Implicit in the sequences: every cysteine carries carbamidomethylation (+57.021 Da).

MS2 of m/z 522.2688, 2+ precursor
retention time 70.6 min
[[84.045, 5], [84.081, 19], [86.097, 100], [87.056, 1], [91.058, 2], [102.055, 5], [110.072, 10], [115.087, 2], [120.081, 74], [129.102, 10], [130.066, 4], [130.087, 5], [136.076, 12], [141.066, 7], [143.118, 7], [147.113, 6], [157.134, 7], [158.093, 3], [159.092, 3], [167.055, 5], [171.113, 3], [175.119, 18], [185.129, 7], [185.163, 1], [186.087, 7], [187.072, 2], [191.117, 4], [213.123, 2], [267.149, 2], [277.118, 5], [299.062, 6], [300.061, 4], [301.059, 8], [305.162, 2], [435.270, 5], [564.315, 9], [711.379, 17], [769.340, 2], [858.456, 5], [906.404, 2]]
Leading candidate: GGAFFEFLR
Match probability: 99%
Competing matches: none
Modifications: none
Molecular formula: C51H70N12O12
Calculated monoisotopic mass: 1042.5236 Da
Backbone bonds with an ion: 5 of 8
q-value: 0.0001
Precursor neutral mass: 1042.523 Da
Order not fixed by the main ion series: G1-A3, F7-L8
Ion assignments: imm E-H2O (84.045); imm L/I (86.097); a(2)+ (87.056); imm E (102.055); imm F (120.081); a(3)+ (158.093); y(1)+ (175.119); b(3)+ (186.087); internal FE (277.118); y(3)+ (435.270); y(4)+ (564.315); y(5)+ (711.379); y(6)+ (858.456)

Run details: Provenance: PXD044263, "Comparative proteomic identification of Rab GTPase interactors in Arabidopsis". Sampled organism(s): Arabidopsis thaliana. Recorded for this sample: strain: Col-0; material: roots; treatment: naphthyl acetic acid; dose: 5 µM; time: 3 days after treatment (17 days growth); medium: 0.3x Murashige and Skoog, 1% sucrose, liquid; extract: anti-GFP co-immunoprecipitation of crosslinked microsomes. Digest: trypsin. Recorded on Q Exactive.